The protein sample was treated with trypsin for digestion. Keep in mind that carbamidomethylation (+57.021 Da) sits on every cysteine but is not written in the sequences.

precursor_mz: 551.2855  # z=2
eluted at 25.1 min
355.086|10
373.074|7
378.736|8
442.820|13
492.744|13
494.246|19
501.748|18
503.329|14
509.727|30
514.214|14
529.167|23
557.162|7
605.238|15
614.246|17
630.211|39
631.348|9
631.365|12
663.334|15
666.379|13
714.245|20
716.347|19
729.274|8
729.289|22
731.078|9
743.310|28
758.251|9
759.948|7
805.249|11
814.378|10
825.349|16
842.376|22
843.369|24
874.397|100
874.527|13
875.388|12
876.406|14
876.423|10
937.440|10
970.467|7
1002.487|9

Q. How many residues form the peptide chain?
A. A total of 8 residues.

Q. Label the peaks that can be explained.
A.
y6	874.397
b6	842.376
b5	729.289
y7 2+	501.748
b6-NH3	825.349
y7-H2O 2+	492.744
y5	631.365
b7-H2O	937.440
a6	814.378
y7	1002.487

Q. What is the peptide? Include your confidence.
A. VKY[Phospho]EELLK (firm, 99%)

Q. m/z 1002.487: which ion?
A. What appears at m/z 1002.487 is y7, namely the last 7 residues (KYEELLK), charge 1+.

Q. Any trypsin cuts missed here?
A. 1, namely after K2.

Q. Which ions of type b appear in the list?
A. b5 and b6.